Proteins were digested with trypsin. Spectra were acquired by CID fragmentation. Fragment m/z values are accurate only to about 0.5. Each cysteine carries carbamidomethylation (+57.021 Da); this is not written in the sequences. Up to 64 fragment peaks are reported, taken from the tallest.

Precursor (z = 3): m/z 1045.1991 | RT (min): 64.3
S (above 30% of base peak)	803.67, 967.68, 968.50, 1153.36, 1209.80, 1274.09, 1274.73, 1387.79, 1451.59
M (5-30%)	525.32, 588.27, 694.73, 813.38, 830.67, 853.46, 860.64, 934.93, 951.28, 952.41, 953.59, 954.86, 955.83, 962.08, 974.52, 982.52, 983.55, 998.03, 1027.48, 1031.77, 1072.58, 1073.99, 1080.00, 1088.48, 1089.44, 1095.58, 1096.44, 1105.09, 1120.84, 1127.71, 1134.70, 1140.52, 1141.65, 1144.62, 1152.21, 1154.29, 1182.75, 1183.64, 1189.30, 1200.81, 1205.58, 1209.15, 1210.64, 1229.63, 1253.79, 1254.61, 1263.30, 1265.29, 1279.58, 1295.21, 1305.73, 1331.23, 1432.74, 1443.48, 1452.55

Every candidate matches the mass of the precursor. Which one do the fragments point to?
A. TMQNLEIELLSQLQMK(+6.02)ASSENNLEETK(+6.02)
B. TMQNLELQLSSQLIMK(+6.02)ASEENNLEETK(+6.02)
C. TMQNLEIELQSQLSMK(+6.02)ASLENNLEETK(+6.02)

Option C.

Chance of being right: 0.99
Fragment assignments: y7 853.46, y8 982.52, y9 1095.58, y11 1253.79, y12 1387.79, y14 2+ 803.67, y17 2+ 967.68, y18 2+ 1031.77, y21 2+ 1209.15, y22 2+ 1274.09, y25 2+ 1451.59, b5 588.27, b9 1072.58, b7-NH3 813.38, b10-NH3 1183.64, b21-H2O 2+ 1189.30, y9 13C 1096.44, y11 13C 1254.61